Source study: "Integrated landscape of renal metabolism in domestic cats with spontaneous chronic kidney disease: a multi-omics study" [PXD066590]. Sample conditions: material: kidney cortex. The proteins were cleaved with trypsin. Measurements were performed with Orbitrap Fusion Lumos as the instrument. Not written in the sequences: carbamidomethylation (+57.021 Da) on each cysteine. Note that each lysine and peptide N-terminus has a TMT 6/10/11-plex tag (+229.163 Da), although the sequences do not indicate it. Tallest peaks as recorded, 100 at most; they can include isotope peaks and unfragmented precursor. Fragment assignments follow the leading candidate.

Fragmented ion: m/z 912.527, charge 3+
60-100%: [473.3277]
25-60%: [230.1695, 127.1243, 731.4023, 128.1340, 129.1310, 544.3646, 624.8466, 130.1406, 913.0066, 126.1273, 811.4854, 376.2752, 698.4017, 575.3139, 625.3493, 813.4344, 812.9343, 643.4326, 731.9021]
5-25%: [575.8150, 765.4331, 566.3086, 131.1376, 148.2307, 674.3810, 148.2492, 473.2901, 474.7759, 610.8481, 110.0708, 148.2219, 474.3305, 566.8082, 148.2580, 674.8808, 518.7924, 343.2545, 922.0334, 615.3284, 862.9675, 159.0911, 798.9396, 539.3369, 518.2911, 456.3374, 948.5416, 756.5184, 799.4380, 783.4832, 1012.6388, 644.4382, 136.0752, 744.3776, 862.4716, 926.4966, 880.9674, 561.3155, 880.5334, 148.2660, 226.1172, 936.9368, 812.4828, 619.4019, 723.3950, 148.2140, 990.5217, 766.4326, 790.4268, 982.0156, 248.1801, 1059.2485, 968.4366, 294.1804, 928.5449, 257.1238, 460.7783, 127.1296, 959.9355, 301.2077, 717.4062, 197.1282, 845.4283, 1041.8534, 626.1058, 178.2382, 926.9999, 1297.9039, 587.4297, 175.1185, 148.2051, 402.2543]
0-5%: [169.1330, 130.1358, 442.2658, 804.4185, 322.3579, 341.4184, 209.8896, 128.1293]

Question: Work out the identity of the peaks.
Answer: 376.2752 is y1 | 473.3277 is y2 | 544.3646 is y3 | 643.4326 is y4 | 756.5184 is y5 | 1012.6388 is y7 | 301.2077 is b1 | 402.2543 is b2 | 473.2901 is b3 | 698.4017 is b5 | 811.4854 is b6 | 948.5416 is b7 | 474.7759 is b7++ | 518.2911 is b8++ | 575.3139 is b9++ | 624.8466 is b10++ | 674.3810 is b11++ | 731.4023 is b12++ | 812.9343 is b13++ | 862.4716 is b14++ | 926.4966 is b15++ | 990.5217 is b16++ | 566.3086 is b9-H2O++ | 804.4185 is b13-NH3++ | 982.0156 is b16-NH3++ | 226.1172 is PQ internal | 257.1238 is QQ internal | 110.0708 is immonium H | 136.0752 is immonium Y | 230.1695 is cleaved tag | 126.1273 is reporter ion | 127.1243 is reporter ion | 127.1296 is reporter ion | 128.1293 is reporter ion | 128.1340 is reporter ion | 129.1310 is reporter ion | 130.1358 is reporter ion | 130.1406 is reporter ion | 131.1376 is reporter ion | 474.3305 is y2 M+1 | 566.8082 is b9-H2O++ M+1 | 575.8150 is b9++ M+1 | 625.3493 is b10++ M+1 | 644.4382 is y4 M+1 | 674.8808 is b11++ M+1 | 731.9021 is b12++ M+1 | 812.4828 is b6 M+1 | 813.4344 is b13++ M+1 | 862.9675 is b14++ M+1 | 926.9999 is b15++ M+1

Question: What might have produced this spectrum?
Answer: ATAPQLHSNVVNYVQQIVAPK (confidence 0.99)

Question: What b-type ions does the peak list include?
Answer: b1, b2, b3, b5, b6, b7, b8, b9, b10, b11, b12, b13, b14, b15 and b16.

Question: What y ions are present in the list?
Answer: y1, y2, y3, y4, y5 and y7.

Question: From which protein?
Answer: Peptidase M1 leukotriene A4 hydrolase/aminopeptidase C-terminal domain-containing protein (RNPEP, A0ABI7YND1), residues 628 to 648.

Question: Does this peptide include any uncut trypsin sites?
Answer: Zero missed sites.